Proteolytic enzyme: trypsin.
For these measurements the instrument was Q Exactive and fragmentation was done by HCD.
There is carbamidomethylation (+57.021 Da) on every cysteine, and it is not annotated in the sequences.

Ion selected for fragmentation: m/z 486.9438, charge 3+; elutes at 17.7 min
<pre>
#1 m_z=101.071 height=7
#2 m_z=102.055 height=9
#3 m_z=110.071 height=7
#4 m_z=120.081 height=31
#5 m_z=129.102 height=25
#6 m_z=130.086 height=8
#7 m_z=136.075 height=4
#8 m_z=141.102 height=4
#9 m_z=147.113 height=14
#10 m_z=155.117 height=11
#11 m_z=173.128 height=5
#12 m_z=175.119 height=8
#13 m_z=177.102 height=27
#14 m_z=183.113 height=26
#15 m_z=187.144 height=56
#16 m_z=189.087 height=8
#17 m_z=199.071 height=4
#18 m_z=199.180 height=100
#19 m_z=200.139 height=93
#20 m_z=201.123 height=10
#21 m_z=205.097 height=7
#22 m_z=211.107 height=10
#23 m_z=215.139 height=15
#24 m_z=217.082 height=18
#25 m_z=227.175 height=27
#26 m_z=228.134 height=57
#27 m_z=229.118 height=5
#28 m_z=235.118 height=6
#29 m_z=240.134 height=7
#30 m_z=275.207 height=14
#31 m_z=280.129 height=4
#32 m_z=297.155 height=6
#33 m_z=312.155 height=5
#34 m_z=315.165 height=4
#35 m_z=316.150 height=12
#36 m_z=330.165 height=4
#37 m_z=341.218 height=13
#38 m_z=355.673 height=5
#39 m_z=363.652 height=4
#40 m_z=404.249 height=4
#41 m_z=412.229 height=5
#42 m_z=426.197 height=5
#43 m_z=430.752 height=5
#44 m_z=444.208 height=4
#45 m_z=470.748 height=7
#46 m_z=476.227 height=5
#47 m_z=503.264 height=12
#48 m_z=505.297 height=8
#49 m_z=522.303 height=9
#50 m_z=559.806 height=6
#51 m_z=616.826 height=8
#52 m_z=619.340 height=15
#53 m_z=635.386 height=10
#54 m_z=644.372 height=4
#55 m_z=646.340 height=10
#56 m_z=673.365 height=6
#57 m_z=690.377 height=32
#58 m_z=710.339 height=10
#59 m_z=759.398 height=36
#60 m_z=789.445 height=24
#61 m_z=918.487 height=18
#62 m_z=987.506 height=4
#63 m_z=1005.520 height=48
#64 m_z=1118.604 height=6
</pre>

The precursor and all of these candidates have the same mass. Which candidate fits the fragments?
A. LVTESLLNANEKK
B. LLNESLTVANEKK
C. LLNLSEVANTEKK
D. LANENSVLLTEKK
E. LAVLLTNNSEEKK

Final answer: C, LLNLSEVANTEKK.

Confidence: near certain, 99%
Fragment assignments: 147.113 is y1, 275.207 is y2, 404.249 is y3, 505.297 is y4, 619.340 is y5, 690.377 is y6, 789.445 is y7, 918.487 is y8, 1005.520 is y9, 503.264 is y9++, 1118.604 is y10, 559.806 is y10++, 616.826 is y11++, 673.365 is y12++, 227.175 is b2, 341.218 is b3, 129.102 is y1-H2O, 130.086 is y1-NH3, 987.506 is y9-H2O, 199.180 is a2, 297.155 is internal NLS-H2O, 312.155 is internal LSE-H2O, 315.165 is internal NLS, 316.150 is internal SEV, 330.165 is internal LSE, 444.208 is internal NLSE, 102.055 is immonium E